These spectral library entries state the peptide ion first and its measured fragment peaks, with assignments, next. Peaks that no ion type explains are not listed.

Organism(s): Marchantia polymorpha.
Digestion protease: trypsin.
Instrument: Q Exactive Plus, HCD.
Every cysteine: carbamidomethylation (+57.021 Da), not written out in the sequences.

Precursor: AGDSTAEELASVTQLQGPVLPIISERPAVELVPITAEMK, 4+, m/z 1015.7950
101.071 8 a2
155.081 5 internal-GP
169.133 8 internal-PV-CO
183.149 3 internal-LP-CO
186.087 2 internal-QG
197.128 11 internal-PV
211.143 2 internal-LP
212.103 3 internal-TQ-H2O
230.113 14 internal-TQ
242.149 7 internal-QL
244.092 3 b3
254.149 11 internal-GPV
278.153 5 y2
310.212 7 internal-PVL
331.124 2 b4
343.197 4 internal-TQL
367.233 5 internal-GPVL
407.192 2 y3
414.160 3 b5-H2O
432.170 3 b5
471.254 3 internal-TQLQ
485.196 3 b6-H2O
503.210 5 b6
579.277 6 y5
614.240 2 b7-H2O
632.250 6 b7
696.399 3 internal-PIISER
698.395 3 y19+++
736.086 3 y20+++
736.419 4 y20+++ isotope
743.279 4 b8-H2O
761.294 10 b8
789.416 27 y7
801.470 5 y22+++
856.366 4 b9-H2O
874.377 13 b9
885.478 6 y16++
927.403 5 b10-H2O
942.018 6 y17++
945.414 15 b10
1032.446 7 b11
1047.087 100 y19++
1103.629 15 y20++
1113.503 13 b12-H2O
1131.503 3 b12
1153.162 3 y21++
1201.690 49 y22++
1214.551 4 b13-H2O
1230.204 74 y23++
1232.546 3 b13
1285.726 15 y24-NH3++
1294.235 25 y24++
1342.602 3 b14-H2O
1350.774 8 y25++
1360.621 5 b14
1397.759 3 y13
1455.674 2 b15-H2O
1473.702 4 b15
ID confidence: 99%

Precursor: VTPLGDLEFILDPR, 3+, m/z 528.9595
102.055 8 imm(E)
120.081 30 imm(F)
173.128 11 a2
175.119 8 y1
183.150 7 internal-PL-CO
199.180 2 internal-IL-CO
201.123 11 b2
211.144 4 internal-PL
215.138 2 internal-LE-CO
227.174 3 internal-IL
229.117 4 internal-DL
233.164 5 internal-FI-CO
243.134 2 internal-LE
255.146 3 y2-NH3
261.160 2 internal-FI
268.165 1 internal-PLG
272.171 100 y2
383.192 16 internal-PLGD
387.194 4 y3
468.279 2 b5
496.275 6 internal-PLGDL
500.282 16 y4
613.369 7 y5
625.317 9 internal-PLGDLE
760.432 7 y6
825.432 3 b8
ID confidence: 99%